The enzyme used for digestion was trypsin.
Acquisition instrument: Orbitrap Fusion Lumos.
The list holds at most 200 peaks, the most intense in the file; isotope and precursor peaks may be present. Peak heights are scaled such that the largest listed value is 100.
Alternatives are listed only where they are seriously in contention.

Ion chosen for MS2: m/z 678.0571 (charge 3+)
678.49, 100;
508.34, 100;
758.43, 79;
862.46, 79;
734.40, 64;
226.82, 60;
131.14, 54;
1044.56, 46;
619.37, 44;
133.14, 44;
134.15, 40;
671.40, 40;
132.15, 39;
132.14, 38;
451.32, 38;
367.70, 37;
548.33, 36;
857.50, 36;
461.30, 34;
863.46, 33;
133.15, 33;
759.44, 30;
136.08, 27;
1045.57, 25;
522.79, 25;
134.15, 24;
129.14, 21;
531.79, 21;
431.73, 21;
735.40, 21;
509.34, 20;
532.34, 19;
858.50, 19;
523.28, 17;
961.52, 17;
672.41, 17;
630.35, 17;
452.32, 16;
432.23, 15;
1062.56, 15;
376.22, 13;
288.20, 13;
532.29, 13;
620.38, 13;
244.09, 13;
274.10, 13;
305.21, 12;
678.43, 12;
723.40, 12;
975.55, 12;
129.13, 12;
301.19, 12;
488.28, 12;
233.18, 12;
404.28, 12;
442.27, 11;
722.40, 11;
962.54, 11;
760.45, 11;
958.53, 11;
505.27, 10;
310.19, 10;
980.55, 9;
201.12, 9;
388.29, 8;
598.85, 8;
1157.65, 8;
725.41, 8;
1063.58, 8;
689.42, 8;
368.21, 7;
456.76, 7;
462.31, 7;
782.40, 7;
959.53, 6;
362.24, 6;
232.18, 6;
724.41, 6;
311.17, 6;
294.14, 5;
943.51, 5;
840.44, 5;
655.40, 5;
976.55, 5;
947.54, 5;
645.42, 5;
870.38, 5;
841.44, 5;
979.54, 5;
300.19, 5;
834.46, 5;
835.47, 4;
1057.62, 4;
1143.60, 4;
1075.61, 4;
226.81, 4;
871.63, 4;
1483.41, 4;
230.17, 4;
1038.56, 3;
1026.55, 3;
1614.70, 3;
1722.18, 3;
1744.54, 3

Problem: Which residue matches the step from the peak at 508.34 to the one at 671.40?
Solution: The gap amounts to 163.06; the matching residue is tyrosine (Y) at residue mass 163.06.

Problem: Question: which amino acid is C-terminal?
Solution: K (lysine).

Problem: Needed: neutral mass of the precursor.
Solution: That works out to 2031.149 Da: (m/z − 1.00728) × 3.

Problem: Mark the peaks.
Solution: 451.32 = y1, 508.34 = y2, 671.40 = y3, 758.43 = y4, 857.50 = y5, 1057.62 = y7, 362.24 = b1, 461.30 = b2, 548.33 = b3, 619.37 = b4, 734.40 = b5, 862.46 = b6, 975.55 = b7, 1062.56 = b8, 1044.56 = b8-H2O, 1157.65 = b9-H2O, 834.46 = a6, 947.54 = a7, 201.12 = internal IS, 244.09 = internal DQ, 274.10 = internal SAD, 300.19 = internal SIV, 136.08 = immonium Y, 305.21 = tag ion, 129.13 = tag reporter, 129.14 = tag reporter, 131.14 = tag reporter, 132.14 = tag reporter, 132.15 = tag reporter, 133.14 = tag reporter, 133.15 = tag reporter, 134.15 = tag reporter, 134.15 = tag reporter, 452.32 = y1 isotope, 462.31 = b2 isotope, 509.34 = y2 isotope, 620.38 = b4 isotope, 672.41 = y3 isotope, 735.40 = b5 isotope, 759.44 = y4 isotope, 858.50 = y5 isotope, 863.46 = b6 isotope, 976.55 = b7 isotope, 1045.57 = b8-H2O isotope

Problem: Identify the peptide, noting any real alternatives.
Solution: [TMTpro]-GVSADQISIVSYGK[TMTpro] (99%)